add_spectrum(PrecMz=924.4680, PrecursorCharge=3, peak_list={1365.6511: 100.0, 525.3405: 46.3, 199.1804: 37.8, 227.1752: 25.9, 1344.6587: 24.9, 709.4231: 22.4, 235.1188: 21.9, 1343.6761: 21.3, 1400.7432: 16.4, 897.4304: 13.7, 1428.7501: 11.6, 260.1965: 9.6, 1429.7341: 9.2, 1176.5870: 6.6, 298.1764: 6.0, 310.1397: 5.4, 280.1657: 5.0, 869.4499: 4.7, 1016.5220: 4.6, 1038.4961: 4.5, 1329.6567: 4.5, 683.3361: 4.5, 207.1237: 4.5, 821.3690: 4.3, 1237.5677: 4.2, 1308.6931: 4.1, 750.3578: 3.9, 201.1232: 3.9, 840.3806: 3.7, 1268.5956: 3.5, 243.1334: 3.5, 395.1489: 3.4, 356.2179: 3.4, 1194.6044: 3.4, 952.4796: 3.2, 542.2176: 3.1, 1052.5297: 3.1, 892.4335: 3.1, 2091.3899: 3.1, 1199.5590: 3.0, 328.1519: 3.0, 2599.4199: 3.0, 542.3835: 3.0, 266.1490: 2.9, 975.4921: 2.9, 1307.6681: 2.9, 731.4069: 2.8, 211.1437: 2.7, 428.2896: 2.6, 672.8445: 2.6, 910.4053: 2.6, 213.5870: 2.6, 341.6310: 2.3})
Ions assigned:
ion	m/z
y_2+	260.1965
y_4+	428.2896
y_5+	525.3405
y_7+	709.4231
y_8+	869.4499
y_9+	1016.5220
y_11+	1268.5956
y_12+	1365.6511
y_12++	683.3361
y_23++	1329.6567
b_2+	227.1752
b_3+	356.2179
b_6+	750.3578
b_7+	897.4304
b_10+	1194.6044
b_11+	1307.6681
y_6-NH3++	298.1764
b_10-H2O+	1176.5870
a_2+	199.1804
int(LS)	201.1232
int(PH-CO)	207.1237
int(PL)	211.1437
int(PH)	235.1188
int(LE)	243.1334
int(PPA)	266.1490
int(PHC[Carbamidomethyl])	395.1489
int(PHC[Carbamidomethyl]F)	542.2176
ID: LLEPHC[Carbamidomethyl]FPLSLVPTEFC[Carbamidomethyl]PSPPALK plus a sodium ion in place of a proton (+21.982 Da), site not determined
Confidence in the match: 90%

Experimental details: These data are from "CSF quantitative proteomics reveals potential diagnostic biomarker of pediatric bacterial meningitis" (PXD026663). The specimen is from Homo sapiens. Sample details: material: cerebrospinal fluid. Digestion enzyme: trypsin. Instrument | Q Exactive. The software merged each recognised isotope cluster into one peak at charge 1.